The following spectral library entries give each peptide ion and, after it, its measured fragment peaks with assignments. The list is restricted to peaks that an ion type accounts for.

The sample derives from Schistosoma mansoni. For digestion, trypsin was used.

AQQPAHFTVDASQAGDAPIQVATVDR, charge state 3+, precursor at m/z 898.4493
187.071(1) <int DA>
200.103(16) <b2>
211.144(3) <int PI>
216.098(9) <int SQ>
226.120(1) <int QP>
244.093(5) <int AGD>
284.124(1) <int DAP>
287.134(2) <int ASQ>
290.146(3) <y2>
311.135(1) <b3-17>
328.162(3) <b3>
339.203(5) <int PIQ>
372.152(1) <int QAGD>
389.216(2) <y3>
490.263(9) <y4>
561.299(15) <y5>
633.312(3) <b6>
660.370(16) <y6>
780.380(3) <b7>
788.428(19) <y7>
901.510(2) <y8>
962.480(2) <b9-18>
980.492(4) <b9>
998.562(100) <y9>
1069.600(34) <y10>
1095.518(11) <b10>
1166.560(11) <b11>
1184.625(18) <y11>
1235.576(14) <b12-18>
1241.649(53) <y12>
1312.681(14) <y13>
1381.638(4) <b13>
Match probability: 0.99

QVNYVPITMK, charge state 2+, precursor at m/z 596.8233
84.045(9) <Imm-Q-17>
84.081(9) <Imm-K-17>
86.097(17) <Imm-L/I>
87.056(7) <Imm-N>
101.071(7) <a1>
104.053(6) <Imm-M>
129.102(14) <y1-18>
130.086(6) <y1-17>
136.076(15) <Imm-Y>
147.113(12) <y1>
183.149(6) <int PI-28>
200.139(28) <a2>
205.100(2) <int TM-28>
210.124(8) <b2-18>
211.107(10) <b2-17>
211.144(6) <int PI>
228.135(6) <b2>
233.094(3) <int TM>
250.119(9) <int NY-28>
278.114(7) <int NY>
278.153(9) <y2>
294.181(7) <int PIT-18>
312.192(17) <int PIT>
324.167(5) <b3-18>
325.150(33) <b3-17>
342.179(5) <b3>
361.191(2) <y3-18>
377.181(10) <int VNY>
379.201(29) <y3>
443.232(5) <int PITM>
487.230(11) <b4-18>
488.214(6) <b4-17>
492.286(3) <y4>
571.327(4) <y5-18>
586.299(18) <b5-18>
589.338(100) <y5>
683.351(2) <b6-18>
688.407(19) <y6>
796.434(2) <b7-18>
851.469(5) <y7>
965.512(19) <y8>
Match probability: 0.99

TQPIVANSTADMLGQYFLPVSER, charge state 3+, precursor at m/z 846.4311
175.117(21) <y1>
183.149(13) <int PI-28>
185.165(2) <int IV-28>
186.087(8) <int AN>
197.129(5) <int PV>
211.144(11) <int PI>
212.103(4) <b2-18>
213.160(8) <int IV>
230.114(30) <b2>
299.171(2) <a3>
310.212(16) <int PIV>
327.166(3) <b3>
391.194(8) <y3>
440.251(4) <b4>
495.292(6) <int PIVAN>
539.319(5) <b5>
570.287(5) <y5-17>
587.315(100) <y5>
610.358(3) <b6>
700.399(47) <y6>
1010.532(59) <y8>
1070.546(10) <a11>
1098.534(18) <b11>
1138.581(12) <y9>
1195.612(76) <y10>
1291.669(4) <y11-17>
1308.695(19) <y11>
Match probability: 0.99